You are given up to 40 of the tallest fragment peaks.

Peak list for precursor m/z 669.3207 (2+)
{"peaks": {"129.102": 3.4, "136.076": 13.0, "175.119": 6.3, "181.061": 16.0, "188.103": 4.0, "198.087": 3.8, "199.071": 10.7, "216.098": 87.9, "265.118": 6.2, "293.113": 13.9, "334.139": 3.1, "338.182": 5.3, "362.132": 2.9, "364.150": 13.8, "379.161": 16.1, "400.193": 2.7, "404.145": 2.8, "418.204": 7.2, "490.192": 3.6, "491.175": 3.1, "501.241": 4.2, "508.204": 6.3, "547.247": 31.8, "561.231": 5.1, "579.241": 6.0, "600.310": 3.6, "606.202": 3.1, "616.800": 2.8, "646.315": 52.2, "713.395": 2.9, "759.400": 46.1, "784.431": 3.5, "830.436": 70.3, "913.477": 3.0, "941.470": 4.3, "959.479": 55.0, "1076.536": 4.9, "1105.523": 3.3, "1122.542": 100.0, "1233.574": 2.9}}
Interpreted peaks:
* 175.12 = y1+ +R
* 418.20 = y3+ +T(+27.99)N
* 547.25 = y4+ +E
* 646.32 = y5+ +V
* 759.40 = y6+ +L
* 830.44 = y7+ +A
* 959.48 = y8+ +E
* 1122.54 = y9+ +Y
* 216.10 = b2+ +SQ
* 379.16 = b3+ +Y
* 508.20 = b4+ +E
* 579.24 = b5+ +A
* 400.19 = y3-H2O+
* 941.47 = y8-H2O+
* 1105.52 = y9-NH3+
* 1233.57 = y10-NH3+
* 616.80 = y10-H2O++
* 198.09 = b2-H2O+
* 199.07 = b2-NH3+
* 362.13 = b3-NH3+
* 490.19 = b4-H2O+
* 491.18 = b4-NH3+
* 561.23 = b5-H2O+
* 188.10 = a2+
* 265.12 = internal-YE-CO
* 293.11 = internal-YE
* 364.15 = internal-YEA
* 136.08 = imm(Y)
Sequence: SQYEALVET(+27.99)NR
Probability correct: 90%
Other contenders: none close
Elemental formula: C56H88N16O22
Monoisotopic mass: 1336.6259 Da
Bond coverage: 8 of 10
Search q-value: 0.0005
Precursor neutral mass: 1336.627 Da
Order not shown by the fragments: S1-Q2, T9-N10

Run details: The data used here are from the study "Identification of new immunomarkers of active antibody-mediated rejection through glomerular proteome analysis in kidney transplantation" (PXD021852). Species: Homo sapiens. Experimental condition: material: laser-microdissected glomeruli from FFPE kidney allograft biopsy. Digestion was done with trypsin. For these measurements the instrument was Orbitrap Fusion Lumos.